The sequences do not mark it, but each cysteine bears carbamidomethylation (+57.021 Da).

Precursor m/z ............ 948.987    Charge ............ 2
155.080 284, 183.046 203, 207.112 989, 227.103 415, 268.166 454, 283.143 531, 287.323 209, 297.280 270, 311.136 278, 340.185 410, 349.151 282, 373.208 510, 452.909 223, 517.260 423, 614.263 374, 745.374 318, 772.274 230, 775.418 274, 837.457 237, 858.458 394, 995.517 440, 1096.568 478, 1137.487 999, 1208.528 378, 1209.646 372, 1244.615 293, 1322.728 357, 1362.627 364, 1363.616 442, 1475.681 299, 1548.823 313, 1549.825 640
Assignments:
y3: 373.208
y5: 517.260
y7: 745.374
y8: 858.458
y9: 995.517
y10: 1096.568
y11: 1209.646
y12: 1322.728
y14: 1548.823
b3: 349.151
a2: 207.112
PEL internal: 340.185
Plausible peptides:
* SFNPELLTHILDGSPEK - very high, 99%
PTMs: none
Chemical formula: C85H133N21O28
Calculated monoisotopic mass: 1895.9629 Da
Intensity explained: 42%
Cleavages seen: 9 of 16
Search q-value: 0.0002
Protein's organism: Homo sapiens
Measured neutral mass: 1895.959 Da
Cleavage: one end was not made by the enzyme
Order not fixed by the main ion series: S1-N3, P4-E5, L11-D12, G13-S14, P15-K17

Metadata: Species: Homo sapiens. The sample: material: retinal pigment epithelium, organelle-enriched fraction; clinical group: early AMD (Minnesota Grading System stage 2). Proteins were proteolysed with trypsin. Source instrument: Orbitrap Fusion Lumos.